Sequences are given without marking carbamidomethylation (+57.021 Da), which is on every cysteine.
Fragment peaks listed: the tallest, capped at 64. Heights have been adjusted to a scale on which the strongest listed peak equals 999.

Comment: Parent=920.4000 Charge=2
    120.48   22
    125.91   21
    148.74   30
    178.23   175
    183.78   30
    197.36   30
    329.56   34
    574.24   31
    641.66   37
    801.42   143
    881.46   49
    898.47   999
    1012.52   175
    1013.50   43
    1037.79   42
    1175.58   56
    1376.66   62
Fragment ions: 801.42 -> y8 | 898.47 -> y9 +P | 1012.52 -> y10 +N | 1175.58 -> y11 +Y | 1376.66 -> y13 +SN | 881.46 -> y9-NH3
Ranked matches:
1) CDSTSNYNPPASTAAQR (confidence 90%)
Modified residues: only the fixed ones
Calculated mass: 1838.7853 Da
Bonds covered: 5 of 16
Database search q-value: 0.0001
Source protein: Beta-galactosidase (LOC113504558, A0A7E5WQU6)
Residues: 2586-2602
Protein's organism: Trichoplusia ni

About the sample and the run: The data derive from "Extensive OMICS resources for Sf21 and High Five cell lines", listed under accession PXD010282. Species in the dataset: Spodoptera frugiperda and Trichoplusia ni. The sample: strain: High Five; material: cells; extract: tryptic peptides, high pH reversed-phase prefractionated; method: MaxQuant Andromeda peak list, HCD FTMS. Digestion enzyme: trypsin. Charge deconvolution was applied to those fragments whose charge was readable.